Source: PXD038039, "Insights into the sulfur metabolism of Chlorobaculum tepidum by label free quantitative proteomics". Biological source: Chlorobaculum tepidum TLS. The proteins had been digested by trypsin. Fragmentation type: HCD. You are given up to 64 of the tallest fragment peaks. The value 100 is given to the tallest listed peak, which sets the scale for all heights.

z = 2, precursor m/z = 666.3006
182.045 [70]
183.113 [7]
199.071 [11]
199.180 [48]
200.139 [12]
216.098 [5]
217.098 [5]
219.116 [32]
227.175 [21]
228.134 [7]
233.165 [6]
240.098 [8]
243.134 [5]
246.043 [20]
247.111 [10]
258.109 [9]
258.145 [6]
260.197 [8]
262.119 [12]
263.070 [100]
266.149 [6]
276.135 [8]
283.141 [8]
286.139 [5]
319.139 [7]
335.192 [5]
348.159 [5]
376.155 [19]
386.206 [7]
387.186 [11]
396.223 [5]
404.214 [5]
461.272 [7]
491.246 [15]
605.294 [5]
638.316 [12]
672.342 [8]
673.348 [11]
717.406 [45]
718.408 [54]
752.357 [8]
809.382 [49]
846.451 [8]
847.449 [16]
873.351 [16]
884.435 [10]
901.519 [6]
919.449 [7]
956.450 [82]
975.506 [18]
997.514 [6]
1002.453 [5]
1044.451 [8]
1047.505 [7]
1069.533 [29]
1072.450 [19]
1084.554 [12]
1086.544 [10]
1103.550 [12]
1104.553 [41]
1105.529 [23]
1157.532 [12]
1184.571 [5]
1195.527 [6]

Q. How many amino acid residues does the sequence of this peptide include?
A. Residues: 11.

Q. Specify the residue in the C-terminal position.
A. Lysine, symbol K.

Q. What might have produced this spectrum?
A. DM[Oxidation]IFGNFSQEK
Match probability: 0.99

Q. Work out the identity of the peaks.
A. 263.070 b2 | 956.450 y8 | 809.382 y7 | 1069.533 y9 | 376.155 b3 | 491.246 y4 | 638.316 y5 | 387.186 y3-NH3 | 199.071 b2-CH4SO | 752.357 y6 | 319.139 int. FGN | 386.206 y3-H2O | 258.145 y2-H2O | 404.214 y3 | 348.159 a3

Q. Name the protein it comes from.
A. Translation initiation factor IF-2 (infB, Q8KFT1), residues 50 to 60.